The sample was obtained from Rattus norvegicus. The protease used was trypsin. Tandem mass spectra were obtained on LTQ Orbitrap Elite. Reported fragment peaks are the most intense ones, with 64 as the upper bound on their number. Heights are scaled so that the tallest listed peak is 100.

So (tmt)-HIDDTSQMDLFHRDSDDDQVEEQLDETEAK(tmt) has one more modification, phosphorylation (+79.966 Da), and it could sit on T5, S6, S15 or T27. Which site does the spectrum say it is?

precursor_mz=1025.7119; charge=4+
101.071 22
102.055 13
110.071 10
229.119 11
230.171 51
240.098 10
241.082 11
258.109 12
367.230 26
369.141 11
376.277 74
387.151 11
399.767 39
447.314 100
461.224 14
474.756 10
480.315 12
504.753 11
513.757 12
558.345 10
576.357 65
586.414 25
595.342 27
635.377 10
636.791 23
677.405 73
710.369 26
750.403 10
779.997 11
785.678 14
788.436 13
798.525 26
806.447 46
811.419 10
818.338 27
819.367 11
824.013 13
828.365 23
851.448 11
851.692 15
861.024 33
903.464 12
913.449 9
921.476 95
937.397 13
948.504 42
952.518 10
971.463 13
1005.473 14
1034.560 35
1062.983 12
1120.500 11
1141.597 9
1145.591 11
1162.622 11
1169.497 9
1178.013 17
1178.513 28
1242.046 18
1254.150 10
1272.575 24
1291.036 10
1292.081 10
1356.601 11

Localized to S15: (tmt)-HIDDTSQMDLFHRDS(ph)DDDQVEEQLDETEAK(tmt). A modification at S15 accounts for b7++ at 513.757, b9++ at 636.791 and b9 at 1272.575, whereas one at S6 does not. Placement on S15 fits b7++ at 513.757, b9++ at 636.791 and b9 at 1272.575; placement on T5 does not. Compatible with y4 at 677.405, y5 at 806.447 and y6 at 921.476: S15. Not compatible: T27.

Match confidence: very strong, 99%
Labelled peaks:
y2 447.314
y6 921.476
y1 376.277
y4 677.405
y3 576.357
intact tag 230.171
y5 806.447
y7 1034.560
b19+++ 861.024
b18-H3PO4++ isotope 1178.513
b18+++ 818.338
b3 595.342
b4 710.369
b1 367.230
b9 1272.575
b9++ 636.791
imm. Q 101.071
b19-H3PO4++ 1242.046
b18-H3PO4++ 1178.013
b15-H3PO4++ 1005.473
y5-H2O 788.436
imm. E 102.055
b2 480.315
b7++ 513.757
b16-H3PO4++ 1062.983
internal EQ 258.109
y6-H2O 903.464
internal EEQ 387.151
b17-H3PO4++ 1120.500
internal EEQ-H2O 369.141
y8-NH3 1145.591
internal ID 229.119
b7-H2O++ 504.753
y8 1162.622
b17+++ 779.997
y3-H2O 558.345
b19++ 1291.036
b5 811.419
imm. H 110.071
internal EQ-H2O 240.098
b13++ 913.449
b17++ 1169.497